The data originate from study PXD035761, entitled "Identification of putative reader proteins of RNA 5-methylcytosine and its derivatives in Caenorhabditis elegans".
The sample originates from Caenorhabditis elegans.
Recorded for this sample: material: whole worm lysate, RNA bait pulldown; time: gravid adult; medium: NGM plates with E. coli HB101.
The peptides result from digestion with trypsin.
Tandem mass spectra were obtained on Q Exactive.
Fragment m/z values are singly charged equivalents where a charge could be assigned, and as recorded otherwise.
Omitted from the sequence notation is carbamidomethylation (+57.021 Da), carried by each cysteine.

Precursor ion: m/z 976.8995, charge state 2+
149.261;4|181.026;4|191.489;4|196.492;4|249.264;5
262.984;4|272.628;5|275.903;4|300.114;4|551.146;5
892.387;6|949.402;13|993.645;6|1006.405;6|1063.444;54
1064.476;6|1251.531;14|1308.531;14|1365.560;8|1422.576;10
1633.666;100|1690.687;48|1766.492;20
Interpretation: DFGPGGGGGGMGGGGGSGGSGGGSGR 90%
PTMs: none
Backbone bonds with an ion: 9 of 25
Source protein: C3H1-type domain-containing protein (CELE_Y53G8AR.9, Q9N3F7)
Position in protein: 185-210
Taxon: Caenorhabditis elegans
Marked peaks: y12 (892.387), y13 (949.402), y15 (1063.444), y17 (1251.531), y18 (1308.531), y19 (1365.560), y20 (1422.576), y23 (1633.666), y24 (1690.687)